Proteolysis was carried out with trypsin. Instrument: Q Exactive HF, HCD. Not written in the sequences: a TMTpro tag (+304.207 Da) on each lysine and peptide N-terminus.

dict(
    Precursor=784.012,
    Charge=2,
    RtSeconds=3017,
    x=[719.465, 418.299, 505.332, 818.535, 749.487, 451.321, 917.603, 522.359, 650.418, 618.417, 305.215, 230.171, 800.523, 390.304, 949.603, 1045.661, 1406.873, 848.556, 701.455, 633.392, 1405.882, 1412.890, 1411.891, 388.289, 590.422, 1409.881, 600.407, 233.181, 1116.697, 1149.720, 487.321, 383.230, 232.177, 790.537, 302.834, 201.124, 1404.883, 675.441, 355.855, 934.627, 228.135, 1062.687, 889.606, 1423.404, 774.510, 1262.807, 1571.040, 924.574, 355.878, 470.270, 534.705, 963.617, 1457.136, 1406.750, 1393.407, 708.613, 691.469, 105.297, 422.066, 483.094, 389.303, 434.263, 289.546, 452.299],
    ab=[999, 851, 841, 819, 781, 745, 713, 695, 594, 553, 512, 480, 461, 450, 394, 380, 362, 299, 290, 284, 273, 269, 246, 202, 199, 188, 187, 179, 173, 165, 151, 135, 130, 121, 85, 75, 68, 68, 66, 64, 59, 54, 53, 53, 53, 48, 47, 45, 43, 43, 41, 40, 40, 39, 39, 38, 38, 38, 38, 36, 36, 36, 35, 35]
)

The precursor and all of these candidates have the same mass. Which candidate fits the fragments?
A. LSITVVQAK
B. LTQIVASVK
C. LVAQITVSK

Candidate A. Matched fragment ions of the b and y series: 16 for A, 4 for B and 4 for C.

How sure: almost certain, 99%
Explained peaks: 451.321 y1, 522.359 y2, 650.418 y3, 749.487 y4, 848.556 y5, 949.603 y6, 1062.687 y7, 1149.720 y8, 418.299 b1, 505.332 b2, 618.417 b3, 719.465 b4, 818.535 b5, 917.603 b6, 1045.661 b7, 1116.697 b8, 633.392 y3-NH3, 487.321 b2-H2O, 600.407 b3-H2O, 701.455 b4-H2O, 800.523 b5-H2O, 390.304 a1, 590.422 a3, 691.469 a4, 790.537 a5, 889.606 a6, 201.124 int(SI), 228.135 int(VQ), 305.215 intact tag